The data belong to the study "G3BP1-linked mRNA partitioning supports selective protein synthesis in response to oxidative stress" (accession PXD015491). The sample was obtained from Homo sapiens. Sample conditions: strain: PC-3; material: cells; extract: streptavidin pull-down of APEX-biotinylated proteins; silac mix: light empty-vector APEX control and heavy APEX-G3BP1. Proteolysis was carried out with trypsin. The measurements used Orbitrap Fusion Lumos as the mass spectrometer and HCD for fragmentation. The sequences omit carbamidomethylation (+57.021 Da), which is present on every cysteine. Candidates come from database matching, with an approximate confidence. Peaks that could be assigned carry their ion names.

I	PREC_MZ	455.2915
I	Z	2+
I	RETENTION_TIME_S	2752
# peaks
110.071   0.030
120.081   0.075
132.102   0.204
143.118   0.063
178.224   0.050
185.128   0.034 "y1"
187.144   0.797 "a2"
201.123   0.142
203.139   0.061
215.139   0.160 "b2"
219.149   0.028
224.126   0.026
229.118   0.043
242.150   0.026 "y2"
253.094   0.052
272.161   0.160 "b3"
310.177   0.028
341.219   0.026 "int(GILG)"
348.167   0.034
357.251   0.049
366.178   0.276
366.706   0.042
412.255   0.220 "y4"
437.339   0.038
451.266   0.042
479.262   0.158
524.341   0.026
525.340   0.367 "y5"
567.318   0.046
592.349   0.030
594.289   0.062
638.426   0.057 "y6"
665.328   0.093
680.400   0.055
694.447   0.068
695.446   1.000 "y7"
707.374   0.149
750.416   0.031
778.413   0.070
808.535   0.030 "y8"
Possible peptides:
1) TLGILGLGR(+10): 0.70
2) TLGIIGLGR(+10): 0.30